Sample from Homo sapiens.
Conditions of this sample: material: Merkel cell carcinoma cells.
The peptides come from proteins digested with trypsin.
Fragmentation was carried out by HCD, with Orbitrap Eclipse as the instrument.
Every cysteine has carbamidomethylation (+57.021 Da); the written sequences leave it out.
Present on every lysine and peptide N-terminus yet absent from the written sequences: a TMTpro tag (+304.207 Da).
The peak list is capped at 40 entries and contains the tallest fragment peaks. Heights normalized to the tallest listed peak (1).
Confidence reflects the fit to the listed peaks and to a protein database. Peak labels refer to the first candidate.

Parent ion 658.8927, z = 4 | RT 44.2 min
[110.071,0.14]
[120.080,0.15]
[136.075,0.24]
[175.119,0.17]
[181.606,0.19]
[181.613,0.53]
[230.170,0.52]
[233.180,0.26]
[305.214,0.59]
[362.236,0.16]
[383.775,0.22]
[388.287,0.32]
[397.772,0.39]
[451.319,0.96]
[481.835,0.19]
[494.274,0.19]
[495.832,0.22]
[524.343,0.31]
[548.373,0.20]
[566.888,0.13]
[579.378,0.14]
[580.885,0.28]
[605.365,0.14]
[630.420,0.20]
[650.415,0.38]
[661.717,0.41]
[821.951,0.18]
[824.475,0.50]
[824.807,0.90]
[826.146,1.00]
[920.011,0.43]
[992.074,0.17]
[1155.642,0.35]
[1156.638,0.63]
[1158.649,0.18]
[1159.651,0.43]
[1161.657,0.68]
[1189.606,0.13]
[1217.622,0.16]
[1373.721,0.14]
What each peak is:
* 451.32 = y1+
* 579.38 = y2+
* 650.42 = y3+
* 1217.62 = y8+
* 1373.72 = y10+
* 821.95 = y13++
* 920.01 = y15++
* 362.24 = b1+
* 397.77 = b2++
* 495.83 = b4++
* 524.34 = b5++
* 580.89 = b6++
* 630.42 = b7++
* 992.07 = b14++
* 305.21 = tag ion
Peptide matches:
1) GKPVGLVGVTELSDAQK, carrying a sodium ion in place of a proton (+21.982 Da) at an undetermined site (very likely, 90%)
Protein match: SURP and G-patch domain-containing protein 1 (SUGP1, Q8IWZ8) | Location: 426-442